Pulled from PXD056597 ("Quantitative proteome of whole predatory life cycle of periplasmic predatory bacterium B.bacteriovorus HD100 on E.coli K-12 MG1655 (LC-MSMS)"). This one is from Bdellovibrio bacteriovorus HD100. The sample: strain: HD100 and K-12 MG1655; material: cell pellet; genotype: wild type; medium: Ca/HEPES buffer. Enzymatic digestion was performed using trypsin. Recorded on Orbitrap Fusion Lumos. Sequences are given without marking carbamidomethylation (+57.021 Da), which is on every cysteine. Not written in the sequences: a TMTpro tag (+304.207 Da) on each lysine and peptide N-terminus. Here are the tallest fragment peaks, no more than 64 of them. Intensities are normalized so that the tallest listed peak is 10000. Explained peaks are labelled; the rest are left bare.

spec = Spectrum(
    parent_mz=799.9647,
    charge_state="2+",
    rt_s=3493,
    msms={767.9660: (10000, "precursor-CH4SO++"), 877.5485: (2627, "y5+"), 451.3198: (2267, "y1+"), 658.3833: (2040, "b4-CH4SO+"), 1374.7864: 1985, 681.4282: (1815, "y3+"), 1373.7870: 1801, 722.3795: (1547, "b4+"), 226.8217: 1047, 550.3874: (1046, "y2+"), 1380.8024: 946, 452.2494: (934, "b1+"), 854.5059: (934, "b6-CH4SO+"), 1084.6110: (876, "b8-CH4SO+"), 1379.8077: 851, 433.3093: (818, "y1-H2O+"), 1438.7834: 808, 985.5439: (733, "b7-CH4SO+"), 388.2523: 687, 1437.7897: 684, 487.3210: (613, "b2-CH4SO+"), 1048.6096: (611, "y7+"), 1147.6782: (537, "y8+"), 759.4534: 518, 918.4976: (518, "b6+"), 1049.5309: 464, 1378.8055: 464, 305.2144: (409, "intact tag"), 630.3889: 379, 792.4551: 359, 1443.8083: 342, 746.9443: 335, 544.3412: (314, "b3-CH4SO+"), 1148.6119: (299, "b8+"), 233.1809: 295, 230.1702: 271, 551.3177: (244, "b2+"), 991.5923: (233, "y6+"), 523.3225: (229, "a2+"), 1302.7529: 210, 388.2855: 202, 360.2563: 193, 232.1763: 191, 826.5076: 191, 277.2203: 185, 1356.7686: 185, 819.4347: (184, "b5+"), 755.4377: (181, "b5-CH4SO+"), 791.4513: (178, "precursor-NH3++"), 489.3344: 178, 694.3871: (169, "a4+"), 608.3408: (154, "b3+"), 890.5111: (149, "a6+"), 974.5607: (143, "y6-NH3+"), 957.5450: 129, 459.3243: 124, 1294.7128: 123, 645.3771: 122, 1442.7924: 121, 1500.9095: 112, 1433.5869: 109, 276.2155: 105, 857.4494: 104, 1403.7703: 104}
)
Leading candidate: M[+15.9949]VGNPVMVK (99%)
Chemical formula: C58[13C]14H125N13[15N]4O18S2
Precursor error: -2.0 ppm
Backbone bonds with an ion: 8 of 8
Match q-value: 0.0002
From protein: FecR protein domain-containing protein (Bd2642, Q6MJX4)
Location: 169-177
Observed mass: 1597.915 Da
Order not shown by the fragments: none